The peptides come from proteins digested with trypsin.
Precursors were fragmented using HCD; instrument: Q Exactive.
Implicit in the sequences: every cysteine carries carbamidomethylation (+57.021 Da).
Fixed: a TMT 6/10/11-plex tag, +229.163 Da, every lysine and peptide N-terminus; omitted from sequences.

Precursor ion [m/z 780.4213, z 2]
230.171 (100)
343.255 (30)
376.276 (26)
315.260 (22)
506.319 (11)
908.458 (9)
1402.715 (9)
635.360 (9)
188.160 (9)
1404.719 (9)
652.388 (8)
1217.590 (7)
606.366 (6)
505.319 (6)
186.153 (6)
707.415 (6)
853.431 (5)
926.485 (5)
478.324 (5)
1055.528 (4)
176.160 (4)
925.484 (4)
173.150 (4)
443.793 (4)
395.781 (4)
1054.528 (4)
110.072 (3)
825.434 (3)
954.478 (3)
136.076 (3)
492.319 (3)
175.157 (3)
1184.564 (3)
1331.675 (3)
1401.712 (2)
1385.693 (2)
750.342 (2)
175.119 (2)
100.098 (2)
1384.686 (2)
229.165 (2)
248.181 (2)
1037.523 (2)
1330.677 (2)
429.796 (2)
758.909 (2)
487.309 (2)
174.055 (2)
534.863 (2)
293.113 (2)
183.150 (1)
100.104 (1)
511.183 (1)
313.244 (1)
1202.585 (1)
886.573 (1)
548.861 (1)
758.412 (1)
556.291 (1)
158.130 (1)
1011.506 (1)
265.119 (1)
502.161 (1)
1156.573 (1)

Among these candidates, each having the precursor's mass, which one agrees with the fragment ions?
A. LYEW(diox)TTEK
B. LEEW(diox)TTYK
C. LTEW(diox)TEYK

Choice A, LYEW(diox)TTEK.

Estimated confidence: fairly confident, 90%
Peak annotations: 136.076 = imm. Y; 230.171 = whole tag; 265.119 = int. YE-CO; 293.113 = int. YE; 315.260 = a1+; 343.255 = b1+; 376.276 = y1+; 478.324 = a2+; 487.309 = y2-H2O+; 505.319 = y2+; 506.319 = b2+; 511.183 = int. YEW(diox); 606.366 = y3+; 635.360 = b3+; 707.415 = y4+; 825.434 = a4+; 853.431 = b4+; 908.458 = y5-NH3+; 925.484 = y5+; 926.485 = a5+; 954.478 = b5+; 1037.523 = b6-H2O+; 1054.528 = y6+; 1055.528 = b6+; 1156.573 = a7+; 1184.564 = b7+; 1217.590 = y7+